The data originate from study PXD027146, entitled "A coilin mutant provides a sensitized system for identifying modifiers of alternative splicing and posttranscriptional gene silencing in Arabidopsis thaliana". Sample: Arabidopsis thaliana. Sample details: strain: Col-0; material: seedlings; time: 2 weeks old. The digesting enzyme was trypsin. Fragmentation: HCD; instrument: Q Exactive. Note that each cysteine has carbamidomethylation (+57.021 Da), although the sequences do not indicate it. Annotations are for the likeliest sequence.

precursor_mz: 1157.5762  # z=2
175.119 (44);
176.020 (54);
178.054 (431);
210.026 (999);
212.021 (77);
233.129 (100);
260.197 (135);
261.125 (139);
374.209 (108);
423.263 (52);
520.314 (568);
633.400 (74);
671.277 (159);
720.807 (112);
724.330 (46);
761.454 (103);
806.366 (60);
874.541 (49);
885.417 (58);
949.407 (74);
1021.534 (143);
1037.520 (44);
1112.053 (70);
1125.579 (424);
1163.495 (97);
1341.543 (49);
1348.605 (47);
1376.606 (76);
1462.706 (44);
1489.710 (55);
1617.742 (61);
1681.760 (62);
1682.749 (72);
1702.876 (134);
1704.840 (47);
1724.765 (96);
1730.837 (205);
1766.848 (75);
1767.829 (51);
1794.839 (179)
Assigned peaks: 260.197 (y2), 423.263 (y3), 520.314 (y4), 633.400 (y5), 761.454 (y7), 874.541 (y8), 949.407 (b8), 1341.543 (b11), 671.277 (b11 2+), 720.807 (b12 2+), 1681.760 (b15), 1794.839 (b16), 1163.495 (b10-CH4SO), 1376.606 (b12-CH4SO), 1730.837 (b16-CH4SO), 1766.848 (a16), 1125.579 (parent-CH4SO 2+), 374.209 (internal-LPY)
Likeliest peptide: M[Oxidation]TEVNRSDYDNVIGALPYLK
Conf.: 0.90
Modifications: oxidation on M1 | Monoisotopic mass: 2313.1311 Da | Error: +2.9 ppm | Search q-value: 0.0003 | Protein: Large ribosomal subunit protein bL35c (RPL35, Q8VZ55) | Protein's organism: Arabidopsis thaliana